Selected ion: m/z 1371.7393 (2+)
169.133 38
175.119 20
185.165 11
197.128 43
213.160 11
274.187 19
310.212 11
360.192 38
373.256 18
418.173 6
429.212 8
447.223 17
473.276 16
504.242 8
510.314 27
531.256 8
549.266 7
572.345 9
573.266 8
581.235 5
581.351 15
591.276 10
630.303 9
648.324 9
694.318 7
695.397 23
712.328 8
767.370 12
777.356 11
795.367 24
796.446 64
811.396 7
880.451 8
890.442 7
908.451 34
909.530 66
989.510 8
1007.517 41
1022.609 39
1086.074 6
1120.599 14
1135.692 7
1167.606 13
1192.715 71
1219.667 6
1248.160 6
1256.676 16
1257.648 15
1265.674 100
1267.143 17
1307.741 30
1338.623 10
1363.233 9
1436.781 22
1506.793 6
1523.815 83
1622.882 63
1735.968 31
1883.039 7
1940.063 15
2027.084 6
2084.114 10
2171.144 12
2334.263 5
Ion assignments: int VP-CO = 169.133; y1 = 175.119; a2 = 185.165; int VP = 197.128; b2 = 213.160; y2 = 274.187; b3 = 310.212; int PVY = 360.192; y3 = 373.256; int PVYS = 447.223; int PVYSG = 504.242; y4 = 510.314; b5 = 572.345; y5 = 581.351; int PVYSGS = 591.276; y6 = 695.397; y7 = 796.446; y8 = 909.530; b10-H2O = 989.510; b10 = 1007.517; y9 = 1022.609; y21²⁺ = 1086.074; b11 = 1120.599; y10 = 1135.692; y22²⁺ = 1167.606; y11 = 1192.715; b12 = 1219.667; y24²⁺ = 1265.674; y12 = 1307.741; precursor-NH3²⁺ = 1363.233; y13 = 1436.781; y14-NH3 = 1506.793; y14 = 1523.815; y15 = 1622.882; y16 = 1735.968; y17 = 1883.039; y18 = 1940.063; y19 = 2027.084; y20 = 2084.114; y21 = 2171.144
Interpretation: LVPVYSGSGFIVSEDGLIITNAHVVR - 0.99
Formula: C125H200N32O37 | Theoretical neutral mass: 2741.4752 Da | Error: -4.1 ppm | Precursor neutral mass: 2741.464 Da | Order not shown by the fragments: L1-V2

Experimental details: Sample source (organism): Homo sapiens. The proteins were cleaved with trypsin. Fragmented by HCD.